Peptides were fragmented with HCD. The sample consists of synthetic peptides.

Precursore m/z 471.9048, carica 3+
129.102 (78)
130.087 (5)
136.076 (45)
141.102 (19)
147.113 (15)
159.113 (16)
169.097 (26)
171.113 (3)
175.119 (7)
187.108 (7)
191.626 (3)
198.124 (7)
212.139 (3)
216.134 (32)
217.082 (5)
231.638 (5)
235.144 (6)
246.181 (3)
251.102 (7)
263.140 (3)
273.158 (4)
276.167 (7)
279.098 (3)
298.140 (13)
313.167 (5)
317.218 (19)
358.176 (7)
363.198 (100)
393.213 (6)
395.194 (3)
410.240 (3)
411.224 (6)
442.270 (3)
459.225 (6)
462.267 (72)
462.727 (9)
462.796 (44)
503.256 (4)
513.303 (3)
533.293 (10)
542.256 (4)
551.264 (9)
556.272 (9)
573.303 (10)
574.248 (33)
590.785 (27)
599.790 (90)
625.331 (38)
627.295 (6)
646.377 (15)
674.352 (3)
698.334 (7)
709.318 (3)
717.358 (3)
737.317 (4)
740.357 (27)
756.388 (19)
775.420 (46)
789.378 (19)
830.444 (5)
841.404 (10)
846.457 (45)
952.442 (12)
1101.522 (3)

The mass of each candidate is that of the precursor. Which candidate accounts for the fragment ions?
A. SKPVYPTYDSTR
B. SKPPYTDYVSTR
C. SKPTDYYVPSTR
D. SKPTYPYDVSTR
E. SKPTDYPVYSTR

B fits best.

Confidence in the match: 99%
Annotation:
- immonium Y, 136.076
- VS-CO internal, 159.113
- VS-H2O internal, 169.097
- y1, 175.119
- VS internal, 187.108
- b2-H2O, 198.124
- b2, 216.134
- TD internal, 217.082
- y4²⁺, 231.638
- YV-CO internal, 235.144
- DY-CO internal, 251.102
- YV internal, 263.140
- y2, 276.167
- DY internal, 279.098
- y5²⁺, 313.167
- PPY internal, 358.176
- y3, 363.198
- b4-NH3, 393.213
- b7²⁺, 395.194
- b4, 410.240
- PPYT internal, 459.225
- y4, 462.267
- y9-H2O²⁺, 542.256
- y9²⁺, 551.264
- b5-NH3, 556.272
- b5, 573.303
- PPYTD internal, 574.248
- y10-H2O²⁺, 590.785
- y10²⁺, 599.790
- y5, 625.331
- b6, 674.352
- PPYTDY internal, 737.317
- y6, 740.357
- b7, 789.378
- y7, 841.404
- b8, 952.442
- y9, 1101.522